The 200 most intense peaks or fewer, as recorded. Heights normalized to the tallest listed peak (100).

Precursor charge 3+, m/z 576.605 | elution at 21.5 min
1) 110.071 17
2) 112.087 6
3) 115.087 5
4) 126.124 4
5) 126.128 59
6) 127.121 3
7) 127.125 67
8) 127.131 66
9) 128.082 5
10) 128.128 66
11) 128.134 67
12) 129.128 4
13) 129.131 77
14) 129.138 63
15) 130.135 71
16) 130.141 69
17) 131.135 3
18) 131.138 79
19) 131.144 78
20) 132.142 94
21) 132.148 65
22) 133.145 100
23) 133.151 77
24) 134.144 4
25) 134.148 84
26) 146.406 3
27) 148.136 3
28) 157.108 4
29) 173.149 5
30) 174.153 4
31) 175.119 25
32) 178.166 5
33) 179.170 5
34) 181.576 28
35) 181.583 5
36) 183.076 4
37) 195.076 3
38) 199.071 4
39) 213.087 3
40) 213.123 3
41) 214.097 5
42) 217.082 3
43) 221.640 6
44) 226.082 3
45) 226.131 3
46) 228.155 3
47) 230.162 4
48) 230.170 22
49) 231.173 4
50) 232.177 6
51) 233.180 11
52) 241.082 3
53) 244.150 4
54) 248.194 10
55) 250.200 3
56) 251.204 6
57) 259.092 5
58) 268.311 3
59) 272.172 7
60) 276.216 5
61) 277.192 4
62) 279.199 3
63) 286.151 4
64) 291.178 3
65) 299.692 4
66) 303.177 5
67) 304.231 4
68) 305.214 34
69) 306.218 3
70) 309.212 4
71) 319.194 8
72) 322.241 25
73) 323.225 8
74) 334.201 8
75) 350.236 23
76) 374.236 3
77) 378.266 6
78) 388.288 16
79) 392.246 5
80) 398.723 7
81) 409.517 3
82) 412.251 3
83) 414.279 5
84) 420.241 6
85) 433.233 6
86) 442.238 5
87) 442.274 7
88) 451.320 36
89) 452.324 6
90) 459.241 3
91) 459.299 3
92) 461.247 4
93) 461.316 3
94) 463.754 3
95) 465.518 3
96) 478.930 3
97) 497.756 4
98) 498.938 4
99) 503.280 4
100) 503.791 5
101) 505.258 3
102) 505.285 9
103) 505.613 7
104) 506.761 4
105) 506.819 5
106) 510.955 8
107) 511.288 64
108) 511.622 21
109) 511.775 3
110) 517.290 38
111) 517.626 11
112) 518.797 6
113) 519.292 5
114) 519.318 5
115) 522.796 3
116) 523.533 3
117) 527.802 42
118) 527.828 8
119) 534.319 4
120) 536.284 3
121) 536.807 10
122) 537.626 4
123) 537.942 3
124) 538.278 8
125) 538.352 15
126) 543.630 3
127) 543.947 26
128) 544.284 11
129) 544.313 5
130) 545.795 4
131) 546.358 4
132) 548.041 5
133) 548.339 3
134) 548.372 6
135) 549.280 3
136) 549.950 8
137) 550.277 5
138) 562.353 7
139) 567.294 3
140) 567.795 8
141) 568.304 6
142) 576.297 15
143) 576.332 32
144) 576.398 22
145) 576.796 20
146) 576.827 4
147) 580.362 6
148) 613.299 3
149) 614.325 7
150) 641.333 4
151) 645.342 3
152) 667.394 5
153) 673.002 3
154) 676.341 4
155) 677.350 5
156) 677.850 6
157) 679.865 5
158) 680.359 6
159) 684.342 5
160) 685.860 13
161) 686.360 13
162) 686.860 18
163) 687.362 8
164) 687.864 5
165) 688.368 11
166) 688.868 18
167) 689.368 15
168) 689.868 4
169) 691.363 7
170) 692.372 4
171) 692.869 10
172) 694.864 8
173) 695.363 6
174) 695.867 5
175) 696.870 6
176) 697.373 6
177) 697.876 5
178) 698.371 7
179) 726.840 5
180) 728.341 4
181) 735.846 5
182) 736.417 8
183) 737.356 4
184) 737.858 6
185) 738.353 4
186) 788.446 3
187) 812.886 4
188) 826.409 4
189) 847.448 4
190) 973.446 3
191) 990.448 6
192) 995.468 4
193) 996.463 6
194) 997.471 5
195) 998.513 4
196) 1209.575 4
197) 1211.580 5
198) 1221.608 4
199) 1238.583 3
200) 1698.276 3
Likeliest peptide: (tmtpro)-HRS(ph)ESES(ph)K(tmtpro)
Certainty: 90%
Alternative assignments: (tmtpro)-HRS(ph)ES(ph)ESK(tmtpro) [5%]
Formula: C53[13C]14H114N16[15N]4O28P2 | Calculated mass: 1726.7938 Da | Matched intensity: 55% | Backbone bonds with an ion: 3 of 7 | Source protein: Serine/arginine repetitive matrix protein 2 (Srrm2, Q8BTI8) | Taxon: Mus musculus
Fragment assignments, assuming the first:
133.15: reporter
132.14: reporter
134.15: reporter
131.14: reporter
131.14: reporter
129.13: reporter
133.15: reporter
130.14: reporter
130.14: reporter
128.13: reporter
127.13: reporter
128.13: reporter
127.13: reporter
132.15: reporter
129.14: reporter
126.13: reporter
451.32: y1
305.21: tag ion
543.95: prec-H3PO4 3+
110.07: immonium H
544.28: prec-H3PO4 3+ iso1
334.20: b3-H3PO4 2+
736.42: y4-H3PO4
398.72: b4-H3PO4 2+
442.27: b1
112.09: immonium R-NH3
580.36: b2-H2O
433.23: y5-H3PO4 2+
452.32: y1 iso1
221.64: b1 2+
414.28: a1
442.24: b5-H3PO4 2+
667.39: b3-H3PO4
506.76: b6-H3PO4 2+
134.14: reporter
126.12: reporter
129.13: reporter
299.69: b2 2+
131.14: reporter
127.12: reporter
306.22: tag ion iso1
291.18: b2-NH3 2+

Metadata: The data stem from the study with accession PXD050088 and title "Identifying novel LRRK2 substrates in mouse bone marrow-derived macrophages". The sample was taken from Mus musculus. Sample details: material: bone marrow-derived macrophages. The protein sample was treated with trypsin for digestion. Setup: Orbitrap Eclipse, HCD.